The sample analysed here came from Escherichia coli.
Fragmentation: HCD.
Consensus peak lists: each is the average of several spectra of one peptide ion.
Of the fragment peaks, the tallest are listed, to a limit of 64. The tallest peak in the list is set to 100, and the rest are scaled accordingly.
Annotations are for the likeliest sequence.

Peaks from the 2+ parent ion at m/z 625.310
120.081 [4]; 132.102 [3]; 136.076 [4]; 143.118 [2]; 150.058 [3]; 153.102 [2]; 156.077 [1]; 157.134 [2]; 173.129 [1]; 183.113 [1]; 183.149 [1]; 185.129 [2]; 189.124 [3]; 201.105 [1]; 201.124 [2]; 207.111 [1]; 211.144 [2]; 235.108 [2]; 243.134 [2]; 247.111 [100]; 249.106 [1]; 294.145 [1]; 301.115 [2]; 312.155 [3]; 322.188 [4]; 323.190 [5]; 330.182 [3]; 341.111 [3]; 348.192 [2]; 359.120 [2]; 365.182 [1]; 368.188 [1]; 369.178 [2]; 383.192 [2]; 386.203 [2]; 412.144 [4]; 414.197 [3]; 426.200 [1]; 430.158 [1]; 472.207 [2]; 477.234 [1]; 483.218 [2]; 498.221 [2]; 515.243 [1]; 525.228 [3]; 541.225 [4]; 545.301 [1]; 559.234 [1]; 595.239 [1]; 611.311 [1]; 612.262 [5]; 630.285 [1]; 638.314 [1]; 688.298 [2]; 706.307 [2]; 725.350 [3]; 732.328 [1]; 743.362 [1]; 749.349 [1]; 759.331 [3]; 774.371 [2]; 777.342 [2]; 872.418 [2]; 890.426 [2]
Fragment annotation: 150.058 y1 | 247.111 y2 | 235.108 b2 | 348.192 b3 | 477.234 b4 | 706.307 b7 | 777.342 b8 | 890.426 b9 | 330.182 b3-H2O | 688.298 b7-H2O | 759.331 b8-H2O | 872.418 b9-H2O | 207.111 a2 | 749.349 a8 | 157.134 AL-CO internal | 173.129 SL-CO internal | 183.113 SL-H2O internal | 183.149 IP-CO internal | 185.129 AL internal | 201.124 SL internal | 211.144 IP internal | 243.134 LE internal | 301.115 GGDA internal | 359.120 EGGD internal | 120.081 imm. F
Hits:
1. FSLEGGDALIPM	very high
Formula: C56H88N12O18S
Matched intensity: 63%
Cleavages seen: 8 of 11
From protein: 2-oxoglutarate dehydrogenase E1 component (sucA, P0AFG3)
Organism: Escherichia coli